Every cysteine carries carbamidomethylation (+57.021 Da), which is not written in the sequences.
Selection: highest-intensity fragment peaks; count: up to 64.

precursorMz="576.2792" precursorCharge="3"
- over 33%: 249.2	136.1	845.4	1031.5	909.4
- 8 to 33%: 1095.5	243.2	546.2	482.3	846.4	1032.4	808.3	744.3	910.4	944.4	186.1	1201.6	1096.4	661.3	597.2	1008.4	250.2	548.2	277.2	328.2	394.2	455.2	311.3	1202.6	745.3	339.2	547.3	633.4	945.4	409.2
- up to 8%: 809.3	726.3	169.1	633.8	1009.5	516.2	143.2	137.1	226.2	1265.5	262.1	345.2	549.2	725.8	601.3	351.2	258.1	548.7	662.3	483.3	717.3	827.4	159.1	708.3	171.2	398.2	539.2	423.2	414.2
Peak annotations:
| m/z | ion |
|---|---|
| 249.2 | a2 |
| 136.1 | imm(Y) |
| 909.4 | y7 |
| 1095.5 | y9 |
| 546.2 | y4 |
| 808.3 | y6 |
| 910.4 | y7 13C |
| 1096.4 | y9 13C |
| 661.3 | y5 |
| 1008.4 | y8 |
| 548.2 | y9 2+ |
| 277.2 | b2 |
| 455.2 | y7 2+ |
| 547.3 | y4 13C |
| 633.4 | y11 2+ |
| 409.2 | y3 |
| 809.3 | y6 13C |
| 726.3 | y13 2+ |
| 1009.5 | y8 13C |
| 1265.5 | y11 |
| 262.1 | y2 |
| 351.2 | b7-H2O 2+ |
| 662.3 | y5 13C |
| 539.2 | y9-H2O 2+ |
Sequence: YIGQGLSVTFDHM(+15.99)SR
Probability: 0.99
Close rivals: none
Molecular formula: C75H115N21O24S
Matched intensity: 50%
Bond coverage: 10 of 14
Source protein: NAD(P)H-quinone oxidoreductase subunit I (ndhI, Q115G6)
Position in protein: 21-35
Species: Trichodesmium erythraeum
Precursor neutral mass: 1725.816 Da
Stretches of unproven order: Y1-I2, G3-Q4, G5-L6, S14-R15

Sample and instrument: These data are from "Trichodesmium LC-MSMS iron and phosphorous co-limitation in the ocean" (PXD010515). Source species: Trichodesmium erythraeum IMS101. The sample: strain: IMS101. The protease used was trypsin. MS used: Orbitrap Fusion. MS2 resolution: low (0.5 m/z tolerance).